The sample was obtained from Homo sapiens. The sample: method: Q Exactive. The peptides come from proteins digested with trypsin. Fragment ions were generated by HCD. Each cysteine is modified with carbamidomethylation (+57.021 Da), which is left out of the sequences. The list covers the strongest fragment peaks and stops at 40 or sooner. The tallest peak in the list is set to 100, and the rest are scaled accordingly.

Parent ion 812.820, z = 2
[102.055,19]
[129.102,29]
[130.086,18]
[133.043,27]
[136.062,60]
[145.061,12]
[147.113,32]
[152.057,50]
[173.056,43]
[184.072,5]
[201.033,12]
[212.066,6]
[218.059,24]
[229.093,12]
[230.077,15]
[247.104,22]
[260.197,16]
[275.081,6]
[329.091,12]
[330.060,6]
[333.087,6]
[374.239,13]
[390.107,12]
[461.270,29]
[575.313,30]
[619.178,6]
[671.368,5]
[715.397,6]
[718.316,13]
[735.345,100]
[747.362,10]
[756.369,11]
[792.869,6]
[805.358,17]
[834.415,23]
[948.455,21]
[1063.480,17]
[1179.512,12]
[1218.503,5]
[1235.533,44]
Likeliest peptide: [+43.0058]-EGCGDDNVCNSNLK
Match probability: 99%
Calculated monoisotopic mass: 1623.6253 Da | From protein: Integrin alpha-6 (ITGA6, P23229) | Residues: 663-676 | Protein's organism: Homo sapiens | Order taken from the database: G4-D5
Identified fragments:
[102.055,19] imm(E)
[129.102,29] y1-H2O
[130.086,18] y1-NH3
[133.043,27] imm(C(cam))
[136.062,60] n/a
[145.061,12] a1
[147.113,32] y1
[152.057,50] n/a
[173.056,43] b1
[184.072,5] n/a
[201.033,12] n/a
[212.066,6] b2-H2O
[218.059,24] internal GC
[229.093,12] n/a
[230.077,15] b2
[247.104,22] n/a
[260.197,16] y2
[275.081,6] internal CN
[329.091,12] n/a
[330.060,6] n/a
[333.087,6] internal CGD
[374.239,13] y3
[390.107,12] b3
[461.270,29] y4
[575.313,30] y5
[619.178,6] n/a
[671.368,5] n/a
[715.397,6] n/a
[718.316,13] y6-NH3
[735.345,100] y6
[747.362,10] n/a
[756.369,11] n/a
[792.869,6] n/a
[805.358,17] n/a
[834.415,23] y7
[948.455,21] y8
[1063.480,17] y9
[1179.512,12] n/a
[1218.503,5] y11-NH3
[1235.533,44] y11